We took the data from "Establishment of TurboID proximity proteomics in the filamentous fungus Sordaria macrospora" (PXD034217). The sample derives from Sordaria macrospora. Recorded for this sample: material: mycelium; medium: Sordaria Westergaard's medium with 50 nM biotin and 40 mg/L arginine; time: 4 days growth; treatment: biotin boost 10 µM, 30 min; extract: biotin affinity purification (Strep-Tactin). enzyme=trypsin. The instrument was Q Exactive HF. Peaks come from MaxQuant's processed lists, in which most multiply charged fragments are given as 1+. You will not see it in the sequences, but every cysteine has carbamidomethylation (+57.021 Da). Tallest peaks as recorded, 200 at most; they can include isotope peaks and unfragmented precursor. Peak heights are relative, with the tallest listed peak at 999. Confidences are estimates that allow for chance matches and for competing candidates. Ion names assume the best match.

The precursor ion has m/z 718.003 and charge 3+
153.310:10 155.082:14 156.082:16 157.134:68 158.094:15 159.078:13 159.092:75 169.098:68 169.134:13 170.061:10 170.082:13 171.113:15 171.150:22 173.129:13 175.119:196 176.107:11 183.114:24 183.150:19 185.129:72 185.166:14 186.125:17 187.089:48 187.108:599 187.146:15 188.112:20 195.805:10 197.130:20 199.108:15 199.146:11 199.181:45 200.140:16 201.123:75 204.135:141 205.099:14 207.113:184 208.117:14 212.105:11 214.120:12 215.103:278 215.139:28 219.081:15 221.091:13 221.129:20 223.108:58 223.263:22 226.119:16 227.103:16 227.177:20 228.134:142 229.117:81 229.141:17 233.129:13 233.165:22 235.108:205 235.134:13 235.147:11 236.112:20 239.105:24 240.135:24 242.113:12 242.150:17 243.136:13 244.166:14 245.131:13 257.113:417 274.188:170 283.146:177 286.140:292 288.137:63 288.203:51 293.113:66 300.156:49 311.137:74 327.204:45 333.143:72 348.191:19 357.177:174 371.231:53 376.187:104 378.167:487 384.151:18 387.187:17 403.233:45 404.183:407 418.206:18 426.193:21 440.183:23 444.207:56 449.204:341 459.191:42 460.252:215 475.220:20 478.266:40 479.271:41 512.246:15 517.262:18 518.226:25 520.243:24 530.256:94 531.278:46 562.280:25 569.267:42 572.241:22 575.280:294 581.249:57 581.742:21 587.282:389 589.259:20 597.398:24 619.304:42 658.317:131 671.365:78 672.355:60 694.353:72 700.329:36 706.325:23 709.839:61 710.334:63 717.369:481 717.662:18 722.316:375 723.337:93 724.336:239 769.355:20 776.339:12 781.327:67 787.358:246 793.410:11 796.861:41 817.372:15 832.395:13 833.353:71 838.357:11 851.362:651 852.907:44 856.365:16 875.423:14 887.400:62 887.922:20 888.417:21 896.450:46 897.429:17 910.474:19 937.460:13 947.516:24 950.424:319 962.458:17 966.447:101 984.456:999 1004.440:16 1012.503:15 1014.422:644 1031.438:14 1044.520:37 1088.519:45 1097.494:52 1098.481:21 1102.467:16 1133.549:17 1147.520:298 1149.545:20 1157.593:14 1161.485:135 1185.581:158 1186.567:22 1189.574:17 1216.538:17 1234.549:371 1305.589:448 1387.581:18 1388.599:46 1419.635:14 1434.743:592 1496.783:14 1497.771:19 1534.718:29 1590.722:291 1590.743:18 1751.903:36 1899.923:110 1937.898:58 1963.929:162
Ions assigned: 186.13 [y_2-H2O], 187.11 [a_2], 188.11 [a_2 iso1], 204.14 [y_2], 212.11 [int GPG], 215.10 [b_2], 242.15 [int AIG], 286.14 [int IGD], 300.16 [int DIA], 348.19 [int YAI], 357.18 [int AIGD], 376.19 [y_4], 378.17 [b_3], 384.15 [int PGGDG], 387.19 [int DIAS], 444.21 [y_9^2], 449.20 [b_4], 512.25 [y_6-H2O], 530.26 [y_6], 569.27 [y_7-H2O], 587.28 [y_7], 619.30 [b_6], 706.33 [y_8-H2O], 709.84 [y_14^2], 724.34 [y_8], 787.36 [y_16-NH3^2], 887.40 [y_9], 887.92 [y_18^2], 888.42 [y_18^2 iso1], 966.45 [y_10-H2O], 984.46 [y_10], 1147.52 [y_11], 1216.54 [y_12-H2O], 1234.55 [y_12], 1305.59 [y_13], 1590.72 [y_16], 1937.90 [y_19]
Putative IDs:
- DVYAIGDIASYPYHGPGGDGK - very strong
Modified residues: none; Chemical formula: C97H138N24O32; Calculated monoisotopic mass: 2150.9909 Da; Intensity explained: 40%; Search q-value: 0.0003; From protein: Rieske domain-containing protein (SMACR_09295, A0A8S9A1D5); Residues: 458-478; Precursor neutral mass: 2150.987 Da; Order taken from the database: D1-V2, P16-G17, G18-D19, G20-K21